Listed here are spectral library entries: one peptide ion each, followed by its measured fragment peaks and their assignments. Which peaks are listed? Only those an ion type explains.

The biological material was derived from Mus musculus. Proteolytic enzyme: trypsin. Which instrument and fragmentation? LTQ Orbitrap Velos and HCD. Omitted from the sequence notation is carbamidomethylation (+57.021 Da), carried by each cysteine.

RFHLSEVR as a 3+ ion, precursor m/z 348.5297
84.04:4.2(imm(E-H2O)) 86.10:100.0(imm(L/I)) 102.05:3.6(imm(E)) 110.07:86.8(imm(H)) 112.09:18.4(imm(R-NH3))
120.08:12.6(imm(F)) 157.11:10.8(y1-H2O) 158.09:15.6(y1-NH3) 173.13:3.3(int. LS-CO) 175.12:46.3(y1)
183.11:5.4(int. LS-H2O) 189.09:6.1(int. SE-CO) 201.12:5.4(int. LS) 212.11:7.7(b3-H2O 2+) 217.08:19.1(int. SE)
221.12:14.3(b3 2+) 257.16:18.3(y2-NH3) 274.19:67.7(y2) 276.18:29.2(a2) 285.13:3.4(int. FH)
287.15:7.7(b2-NH3) 304.18:29.7(b2) 321.18:3.5(b5 2+) 385.22:3.4(y3-H2O) 403.23:10.5(y3)
413.24:34.8(a3) 423.22:11.3(b3-H2O) 441.23:60.6(b3) 472.25:3.1(y4-H2O) 473.24:3.5(y4-NH3)
490.26:53.2(y4) 585.34:3.1(y5-H2O) 603.34:12.3(y5)
Confidence: confident